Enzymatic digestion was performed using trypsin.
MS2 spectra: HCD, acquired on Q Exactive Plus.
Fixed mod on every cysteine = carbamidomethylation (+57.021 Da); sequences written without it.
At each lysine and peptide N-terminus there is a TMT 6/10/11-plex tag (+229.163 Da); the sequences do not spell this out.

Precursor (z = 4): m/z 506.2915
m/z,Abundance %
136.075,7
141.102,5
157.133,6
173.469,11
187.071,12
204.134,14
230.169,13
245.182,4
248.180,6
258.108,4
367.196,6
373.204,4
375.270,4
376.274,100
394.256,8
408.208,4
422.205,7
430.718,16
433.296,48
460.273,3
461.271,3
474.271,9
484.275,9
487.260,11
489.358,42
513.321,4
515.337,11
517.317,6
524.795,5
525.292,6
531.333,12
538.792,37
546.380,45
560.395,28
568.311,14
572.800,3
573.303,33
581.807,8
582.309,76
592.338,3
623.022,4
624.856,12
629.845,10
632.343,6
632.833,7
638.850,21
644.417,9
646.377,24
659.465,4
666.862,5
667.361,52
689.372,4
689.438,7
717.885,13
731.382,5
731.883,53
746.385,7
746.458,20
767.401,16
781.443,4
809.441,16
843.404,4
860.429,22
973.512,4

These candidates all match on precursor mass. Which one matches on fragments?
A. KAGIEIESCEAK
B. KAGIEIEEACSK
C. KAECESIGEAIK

Option C: KAECESIGEAIK. How many b and y ions match? 1 for A, 1 for B and 14 for C.

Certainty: confident
Assignments: 187.07 [GE internal], 230.17 [intact tag], 245.18 [y2++], 258.11 [GEA internal], 376.27 [y1], 394.26 [b3++], 474.27 [b4++], 489.36 [y2], 538.79 [b5++], 560.40 [y3], 573.30 [b6-H2O++], 582.31 [b6++], 629.85 [b7-H2O++], 638.85 [b7++], 667.36 [b8++], 689.44 [y4], 731.88 [b9++], 746.46 [y5], 767.40 [b10++]